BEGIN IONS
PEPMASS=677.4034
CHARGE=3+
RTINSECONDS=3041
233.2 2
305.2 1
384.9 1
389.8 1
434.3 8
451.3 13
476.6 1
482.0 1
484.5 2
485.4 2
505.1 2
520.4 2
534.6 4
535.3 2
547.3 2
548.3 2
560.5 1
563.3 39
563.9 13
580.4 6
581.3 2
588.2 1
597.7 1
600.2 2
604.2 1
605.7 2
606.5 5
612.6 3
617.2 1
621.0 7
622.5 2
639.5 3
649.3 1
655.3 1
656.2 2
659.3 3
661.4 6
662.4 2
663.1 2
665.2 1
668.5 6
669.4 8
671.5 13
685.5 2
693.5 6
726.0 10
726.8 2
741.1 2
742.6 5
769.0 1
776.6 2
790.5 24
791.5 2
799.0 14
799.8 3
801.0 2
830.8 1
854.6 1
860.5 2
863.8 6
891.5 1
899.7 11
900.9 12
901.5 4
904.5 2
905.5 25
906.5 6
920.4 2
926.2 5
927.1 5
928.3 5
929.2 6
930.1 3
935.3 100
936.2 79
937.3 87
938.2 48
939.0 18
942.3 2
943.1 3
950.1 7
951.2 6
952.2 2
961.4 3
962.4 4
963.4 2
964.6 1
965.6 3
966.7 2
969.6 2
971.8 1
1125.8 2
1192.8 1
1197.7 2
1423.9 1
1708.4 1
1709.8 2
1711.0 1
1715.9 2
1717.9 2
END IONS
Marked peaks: 451.3 y1; 580.4 y2; 693.5 y3; 1125.8 y4; 563.3 y4++; 621.0 y5++; 742.6 y7++; 799.0 y8++; 434.3 b1; 547.3 b2; 661.4 b3; 905.5 b5; 669.4 b6++; 726.0 b7++; 790.5 b8++ or b4; 671.5 precursor-H2O+++; 581.3 y2 M+1; 662.4 b3 M+1; 906.5 b5 M+1
Match: [TMTpro]-ELNEDK[TMTpro]LEK[TMTpro]
Confidence: high
Mods: a TMTpro tag on the N-terminus, a TMTpro tag on K6 and a TMTpro tag on K9; Calculated mass: 2029.1877 Da; Explained intensity: 27%; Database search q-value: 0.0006; From protein: Nucleolar protein 56 (NOP56, O00567); Residues: 222-230

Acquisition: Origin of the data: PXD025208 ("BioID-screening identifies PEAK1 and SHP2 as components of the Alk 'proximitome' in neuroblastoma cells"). The sample analysed here came from Homo sapiens. Streptavidin pull-down of biotinylated proteins, on-bead LysC/trypsin digestion, TMTpro 16-plex labelling, high-pH reversed-phase fractionation into 5 fractions; nanoLC C18 on Orbitrap Fusion Lumos, SPS-MS3 reporter quantitation. Protease used: trypsin. MS/MS on Orbitrap Fusion Lumos, fragmentation by CID. Expect fragment mass errors of up to 0.5 m/z.